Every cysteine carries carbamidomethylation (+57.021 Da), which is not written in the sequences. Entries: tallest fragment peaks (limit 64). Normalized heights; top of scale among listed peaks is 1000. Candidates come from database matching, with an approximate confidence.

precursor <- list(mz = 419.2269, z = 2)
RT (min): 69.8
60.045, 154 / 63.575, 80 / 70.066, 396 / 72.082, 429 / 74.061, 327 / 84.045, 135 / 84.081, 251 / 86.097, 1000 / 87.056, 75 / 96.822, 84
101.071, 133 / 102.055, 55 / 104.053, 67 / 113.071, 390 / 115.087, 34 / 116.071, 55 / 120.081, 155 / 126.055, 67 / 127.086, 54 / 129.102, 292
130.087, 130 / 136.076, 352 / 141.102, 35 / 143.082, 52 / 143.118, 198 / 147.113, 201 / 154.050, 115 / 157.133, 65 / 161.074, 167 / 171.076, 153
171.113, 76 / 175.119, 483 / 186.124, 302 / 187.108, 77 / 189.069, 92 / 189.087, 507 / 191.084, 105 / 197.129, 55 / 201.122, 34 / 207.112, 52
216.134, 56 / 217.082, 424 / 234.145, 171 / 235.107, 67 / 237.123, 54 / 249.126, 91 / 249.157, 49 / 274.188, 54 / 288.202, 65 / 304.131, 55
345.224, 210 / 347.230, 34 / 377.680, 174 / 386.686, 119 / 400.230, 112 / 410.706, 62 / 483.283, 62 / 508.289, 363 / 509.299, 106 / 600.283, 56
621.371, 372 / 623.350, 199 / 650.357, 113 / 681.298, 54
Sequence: SELYAVR
ID confidence: very high, 99%
Other possibilities: none close
Mods: none; Molecular formula: C37H60N10O12; Theoretical neutral mass: 836.4392 Da; Residues the ladder does not order: S1-E2
Matched peaks: y1 175.12, y2 274.19, y3 345.22, y4 508.29, y5 621.37, b2 217.08, a1 60.05, a2 189.09, int AV-CO 143.12, int AV 171.11, int YA-CO 207.11, int YA 235.11, immonium V 72.08, immonium E-H2O 84.05, immonium L/I 86.10, immonium E 102.06, immonium Y 136.08

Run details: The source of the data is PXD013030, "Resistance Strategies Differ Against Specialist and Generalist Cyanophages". Conditions of this sample: organism: Synechococcus; treatment: cyanophage infection. Protease: trypsin. Mass spectrometer: Q Exactive. Fragmentation method: HCD.